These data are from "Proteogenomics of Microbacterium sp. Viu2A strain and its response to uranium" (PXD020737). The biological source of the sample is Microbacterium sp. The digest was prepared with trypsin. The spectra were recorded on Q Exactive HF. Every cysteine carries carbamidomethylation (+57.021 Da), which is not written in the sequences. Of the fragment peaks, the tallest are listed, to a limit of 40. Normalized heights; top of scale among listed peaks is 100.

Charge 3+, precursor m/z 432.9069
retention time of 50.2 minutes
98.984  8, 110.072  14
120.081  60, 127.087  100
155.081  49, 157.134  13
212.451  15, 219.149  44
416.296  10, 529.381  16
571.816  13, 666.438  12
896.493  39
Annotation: {"y3+ +LRK": 416.296, "y4+ +L": 529.381, "y5+ +H": 666.438, "y7+ +DD": 896.493, "y9++ +FV": 571.816, "b2+ +GP": 155.081, "a2+": 127.087, "imm. H": 110.072, "imm. F": 120.081}
Shortlist: {"GPFVDDHLLRK": "99%"}
Mods: none
Chemical formula: C59H93N17O16
Monoisotopic mass: 1295.6986 Da
Cleavages seen: 5 of 10
Measured neutral mass: 1295.699 Da
Order not fixed by the main ion series: G1-P2, F3-V4, L9-K11